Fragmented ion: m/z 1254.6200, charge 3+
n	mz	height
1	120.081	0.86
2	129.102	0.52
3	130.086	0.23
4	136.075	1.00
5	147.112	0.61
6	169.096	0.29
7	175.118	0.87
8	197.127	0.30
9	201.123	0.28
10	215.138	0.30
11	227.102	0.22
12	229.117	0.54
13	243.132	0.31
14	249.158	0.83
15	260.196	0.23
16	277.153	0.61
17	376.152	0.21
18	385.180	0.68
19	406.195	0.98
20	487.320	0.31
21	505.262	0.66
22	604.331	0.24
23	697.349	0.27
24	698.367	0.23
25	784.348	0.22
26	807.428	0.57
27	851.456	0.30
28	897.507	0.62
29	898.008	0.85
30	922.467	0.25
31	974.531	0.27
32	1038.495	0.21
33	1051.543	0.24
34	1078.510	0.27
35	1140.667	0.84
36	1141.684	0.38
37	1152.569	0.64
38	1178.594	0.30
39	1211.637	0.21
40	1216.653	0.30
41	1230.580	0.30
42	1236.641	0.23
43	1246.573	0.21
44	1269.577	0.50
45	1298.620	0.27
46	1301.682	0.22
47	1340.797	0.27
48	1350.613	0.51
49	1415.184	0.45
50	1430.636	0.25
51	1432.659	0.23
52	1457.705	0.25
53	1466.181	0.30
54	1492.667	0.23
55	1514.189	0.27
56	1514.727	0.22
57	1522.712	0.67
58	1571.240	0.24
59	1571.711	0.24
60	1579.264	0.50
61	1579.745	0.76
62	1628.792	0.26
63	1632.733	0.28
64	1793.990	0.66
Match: YLEVVLNTLQQASQAQVDKSDYDMVDYLNELR as its M+1 isotope, 90%
Chemical formula: C164H258N42O57S; Intensity explained: 38%; Precursor neutral mass: 3760.838 Da (M+1 peak)
Ions assigned: 136.075 [immonium Y] | 406.195 [b3+] | 175.118 [y1+] | 249.158 [a2+] | 1522.712 [y26++] | 505.262 [b4+] | 1152.569 [y9+] | 277.153 [b2+] | 807.428 [y6+] | 1579.264 [y27++] | 1415.184 [y24++] | 1230.580 [y21++] | 1632.733 [y13+] | 1078.510 [y18-H2O++] | 1514.189 [y26-NH3++] | 1628.792 [y28++] | 1430.636 [y11+] | 922.467 [y7+] | 604.331 [b5+]

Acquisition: Sample origin: Homo sapiens. Peptides were produced with trypsin as the protease. Fragmented by HCD.